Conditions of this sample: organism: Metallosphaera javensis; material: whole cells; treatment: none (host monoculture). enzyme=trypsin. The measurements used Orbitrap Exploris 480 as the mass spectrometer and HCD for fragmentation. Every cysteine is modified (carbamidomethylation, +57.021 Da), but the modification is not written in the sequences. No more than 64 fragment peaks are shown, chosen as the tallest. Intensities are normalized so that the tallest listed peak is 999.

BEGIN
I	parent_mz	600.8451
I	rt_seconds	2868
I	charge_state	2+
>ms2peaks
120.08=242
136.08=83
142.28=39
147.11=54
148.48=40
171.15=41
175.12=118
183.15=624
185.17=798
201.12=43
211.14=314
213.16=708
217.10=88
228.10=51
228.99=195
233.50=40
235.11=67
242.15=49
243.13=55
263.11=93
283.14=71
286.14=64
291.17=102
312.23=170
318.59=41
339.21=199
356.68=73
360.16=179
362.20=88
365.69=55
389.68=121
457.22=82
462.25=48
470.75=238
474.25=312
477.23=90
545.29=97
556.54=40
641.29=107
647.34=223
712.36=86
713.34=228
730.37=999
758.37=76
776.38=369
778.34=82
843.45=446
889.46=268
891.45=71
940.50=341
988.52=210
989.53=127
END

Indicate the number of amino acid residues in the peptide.
Length: 12 residues.

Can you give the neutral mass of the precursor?
Evaluating 2 × (m/z − 1.00728) gives 1199.676 Da.

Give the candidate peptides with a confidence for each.
LVVIEGIDASGK, near certain, 99%

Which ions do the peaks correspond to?
147.11 [y1], 291.17 [y3], 362.20 [y4], 477.23 [y5], 647.34 [y7], 776.38 [y8], 889.46 [y9], 988.52 [y10], 213.16 [b2], 312.23 [b3], 758.37 [y8-18], 185.17 [a2], 286.14 [internal-GID]

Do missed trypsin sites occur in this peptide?
No missed cleavages.

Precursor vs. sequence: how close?
The calculated value is m/z 600.8454, and the resulting error is -0.4 ppm.

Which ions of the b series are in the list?
b2 and b3.

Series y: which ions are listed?
y1, y3, y4, y5, y7, y8, y9 and y10.